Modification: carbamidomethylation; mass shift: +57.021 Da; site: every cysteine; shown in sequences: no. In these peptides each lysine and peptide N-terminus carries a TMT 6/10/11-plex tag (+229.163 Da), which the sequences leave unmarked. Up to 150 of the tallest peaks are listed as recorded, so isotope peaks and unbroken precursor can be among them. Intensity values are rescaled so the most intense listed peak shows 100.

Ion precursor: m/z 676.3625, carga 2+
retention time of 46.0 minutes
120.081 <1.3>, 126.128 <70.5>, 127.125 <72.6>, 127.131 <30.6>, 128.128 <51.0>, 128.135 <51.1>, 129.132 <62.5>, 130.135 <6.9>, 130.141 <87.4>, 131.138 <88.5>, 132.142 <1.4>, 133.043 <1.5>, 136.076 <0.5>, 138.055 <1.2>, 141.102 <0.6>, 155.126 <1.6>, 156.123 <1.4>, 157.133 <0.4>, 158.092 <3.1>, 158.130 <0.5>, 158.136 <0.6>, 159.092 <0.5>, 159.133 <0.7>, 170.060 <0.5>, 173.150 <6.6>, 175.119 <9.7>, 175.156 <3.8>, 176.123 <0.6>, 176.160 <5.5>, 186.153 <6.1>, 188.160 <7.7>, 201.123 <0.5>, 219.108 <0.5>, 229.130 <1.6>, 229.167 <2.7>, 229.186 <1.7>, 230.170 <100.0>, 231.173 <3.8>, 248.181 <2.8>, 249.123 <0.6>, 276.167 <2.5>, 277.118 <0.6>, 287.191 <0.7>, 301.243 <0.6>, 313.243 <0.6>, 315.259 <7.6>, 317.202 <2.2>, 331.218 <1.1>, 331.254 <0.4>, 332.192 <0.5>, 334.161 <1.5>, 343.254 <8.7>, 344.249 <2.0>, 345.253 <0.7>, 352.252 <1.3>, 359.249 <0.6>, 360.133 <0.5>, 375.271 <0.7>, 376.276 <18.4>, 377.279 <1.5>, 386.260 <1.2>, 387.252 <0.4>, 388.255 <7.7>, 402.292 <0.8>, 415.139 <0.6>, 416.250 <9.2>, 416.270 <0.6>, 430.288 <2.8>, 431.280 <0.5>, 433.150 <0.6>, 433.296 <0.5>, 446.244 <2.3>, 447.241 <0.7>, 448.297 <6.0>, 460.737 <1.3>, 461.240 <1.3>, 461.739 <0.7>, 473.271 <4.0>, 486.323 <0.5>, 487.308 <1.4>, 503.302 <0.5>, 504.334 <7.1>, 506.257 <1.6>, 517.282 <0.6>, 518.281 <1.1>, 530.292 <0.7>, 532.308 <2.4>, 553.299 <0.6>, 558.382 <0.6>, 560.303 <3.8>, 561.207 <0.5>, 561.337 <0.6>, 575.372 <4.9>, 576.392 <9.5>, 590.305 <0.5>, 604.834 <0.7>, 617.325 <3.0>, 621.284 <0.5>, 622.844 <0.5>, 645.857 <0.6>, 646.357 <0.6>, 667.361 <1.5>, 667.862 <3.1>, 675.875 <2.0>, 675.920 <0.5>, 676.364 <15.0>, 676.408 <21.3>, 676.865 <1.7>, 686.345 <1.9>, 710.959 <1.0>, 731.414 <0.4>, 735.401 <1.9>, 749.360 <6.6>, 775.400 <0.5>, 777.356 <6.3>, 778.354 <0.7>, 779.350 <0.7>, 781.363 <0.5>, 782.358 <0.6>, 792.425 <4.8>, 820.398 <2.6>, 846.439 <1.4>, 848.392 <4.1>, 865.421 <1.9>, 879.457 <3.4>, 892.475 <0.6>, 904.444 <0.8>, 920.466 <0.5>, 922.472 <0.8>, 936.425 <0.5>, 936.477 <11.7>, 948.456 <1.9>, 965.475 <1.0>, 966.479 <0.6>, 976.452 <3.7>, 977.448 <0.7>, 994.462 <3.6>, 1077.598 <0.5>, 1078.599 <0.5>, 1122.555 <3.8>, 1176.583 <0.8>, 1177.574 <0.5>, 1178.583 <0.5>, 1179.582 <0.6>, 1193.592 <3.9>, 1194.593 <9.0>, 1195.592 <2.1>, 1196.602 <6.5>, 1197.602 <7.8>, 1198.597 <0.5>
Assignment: WGSGCAQK
Posterior probability: 0.99
Alternatives: none in contention
Modifications: only the fixed ones; Formula: C53[13C]8H96N14[15N]2O16S; Mass error: -1.1 ppm; Matched intensity: 78%; Cleavages seen: 7 of 7; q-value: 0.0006; Protein: Serine protease 1 (PRSS1, P00760); Location: 216-223; Observed mass: 1350.710 Da; Termini: one end was not made by the enzyme
Peak annotations:
mz,ion
126.128,tag reporter
127.125,tag reporter
127.131,tag reporter
128.128,tag reporter
128.135,tag reporter
129.132,tag reporter
130.135,tag reporter
130.141,tag reporter
131.138,tag reporter
132.142,tag reporter isotope
133.043,immonium C(cam)
159.092,immonium W
230.170,cleaved tag
231.173,cleaved tag isotope
359.249,y1-NH3
360.133,internal CAQ
376.276,y1
377.279,y1 isotope
388.255,a1
416.250,b1
473.271,b2
486.323,y2-H2O
487.308,y2-NH3
504.334,y2
532.308,a3
560.303,b3
575.372,y3
617.325,b4
667.361,p-H2O^2+
676.364,p^2+
676.865,p^2+ isotope
735.401,y4
749.360,a5
775.400,y5-NH3
777.356,b5
778.354,b5 isotope
792.425,y5
820.398,a6
848.392,b6
879.457,y6
936.477,y7
948.456,a7
976.452,b7
977.448,b7 isotope

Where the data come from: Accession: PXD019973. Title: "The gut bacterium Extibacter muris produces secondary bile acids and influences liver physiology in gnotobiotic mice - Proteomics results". Taxonomy: Mus musculus. The sample: material: liver. Protein cleavage by trypsin. Recorded on Q Exactive HF.